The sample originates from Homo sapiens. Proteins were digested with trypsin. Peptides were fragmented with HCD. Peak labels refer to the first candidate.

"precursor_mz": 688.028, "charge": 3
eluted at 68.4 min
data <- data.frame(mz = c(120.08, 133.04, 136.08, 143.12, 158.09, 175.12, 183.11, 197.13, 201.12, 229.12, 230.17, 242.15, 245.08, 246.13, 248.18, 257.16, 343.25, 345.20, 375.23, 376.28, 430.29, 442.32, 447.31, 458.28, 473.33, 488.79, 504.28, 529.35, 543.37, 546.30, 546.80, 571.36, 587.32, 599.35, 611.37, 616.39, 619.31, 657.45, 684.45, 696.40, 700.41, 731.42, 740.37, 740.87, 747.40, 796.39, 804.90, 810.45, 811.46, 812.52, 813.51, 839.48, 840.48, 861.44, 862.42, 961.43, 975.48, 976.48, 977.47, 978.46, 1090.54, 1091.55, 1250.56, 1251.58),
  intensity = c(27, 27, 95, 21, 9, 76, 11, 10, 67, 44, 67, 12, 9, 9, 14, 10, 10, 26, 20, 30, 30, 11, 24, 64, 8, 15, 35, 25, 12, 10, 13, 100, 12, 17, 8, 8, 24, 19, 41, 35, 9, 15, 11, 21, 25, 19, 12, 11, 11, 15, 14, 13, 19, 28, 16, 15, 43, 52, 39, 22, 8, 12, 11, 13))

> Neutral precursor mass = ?
Evaluating 3 × (m/z − 1.00728) gives 2061.062 Da.

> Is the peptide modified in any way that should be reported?
Yes. Modification list: carbamidomethylation on C6 and a TMT 6/10/11-plex tag on K10.

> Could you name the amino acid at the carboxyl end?
Arginine, symbol R.

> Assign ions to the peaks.
175.12 y(1), 201.12 a(2), 230.17 intact tag, 229.12 b(2), 504.28 y(4), 133.04 imm C(cam), 619.31 y(5), 375.23 y(3), 488.79 y(6)^2, 546.80 y(7)^2 M+1, 740.37 y(10)^2, 546.30 y(7)^2, 158.09 y(1)-NH3

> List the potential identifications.
DLILQC(cam)LDDK(tmt)DESIR (very high)

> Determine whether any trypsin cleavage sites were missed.
Missed sites: 1, after K10.

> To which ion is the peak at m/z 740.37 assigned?
m/z 740.37 is assigned as y(10)^2, that is, the last 10 residues (CLDDKDESIR), charge 2+.

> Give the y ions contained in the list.
y1, y3, y4, y5, y6, y7 and y10.

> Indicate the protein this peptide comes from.
AP-3 complex subunit delta-1 (AP3D1, O14617), residues 343 to 357.